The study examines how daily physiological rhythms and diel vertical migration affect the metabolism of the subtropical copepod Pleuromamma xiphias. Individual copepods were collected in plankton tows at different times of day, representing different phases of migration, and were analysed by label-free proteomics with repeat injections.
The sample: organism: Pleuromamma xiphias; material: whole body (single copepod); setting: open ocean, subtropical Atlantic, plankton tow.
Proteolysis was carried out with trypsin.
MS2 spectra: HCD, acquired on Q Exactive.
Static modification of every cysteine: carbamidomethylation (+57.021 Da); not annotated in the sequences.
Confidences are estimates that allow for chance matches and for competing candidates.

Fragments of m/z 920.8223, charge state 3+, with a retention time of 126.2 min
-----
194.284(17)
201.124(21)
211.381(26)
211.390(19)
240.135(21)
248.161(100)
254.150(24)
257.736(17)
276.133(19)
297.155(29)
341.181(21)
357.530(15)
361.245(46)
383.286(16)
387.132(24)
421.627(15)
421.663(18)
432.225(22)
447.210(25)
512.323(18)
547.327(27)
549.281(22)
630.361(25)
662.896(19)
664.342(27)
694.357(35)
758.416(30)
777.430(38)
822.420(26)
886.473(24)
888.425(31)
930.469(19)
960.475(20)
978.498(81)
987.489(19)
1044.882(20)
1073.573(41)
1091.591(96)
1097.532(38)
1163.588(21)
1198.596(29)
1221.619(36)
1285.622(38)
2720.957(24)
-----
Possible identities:
- KYSVWIGGSILASLSTFQQM(ox)WITK (prob. 40%)
- other (prob. 60%)
Neutral mass: 2759.445 Da
Fragment ions: {"y2": 248.16, "y3": 361.25, "y4": 547.33, "y5": 694.36, "y6": 822.42, "y8": 1097.53, "y8++": 549.28, "y9": 1198.60, "y10": 1285.62, "b5": 664.34, "b6": 777.43, "b9": 978.50, "b10": 1091.59, "y5-CH4SO": 630.36, "y6-CH4SO": 758.42, "y7-CH4SO": 886.47, "y10-CH4SO": 1221.62, "b10-H2O": 1073.57, "internal-SI": 201.12, "internal-FQ": 276.13, "internal-M(ox)WI": 447.21}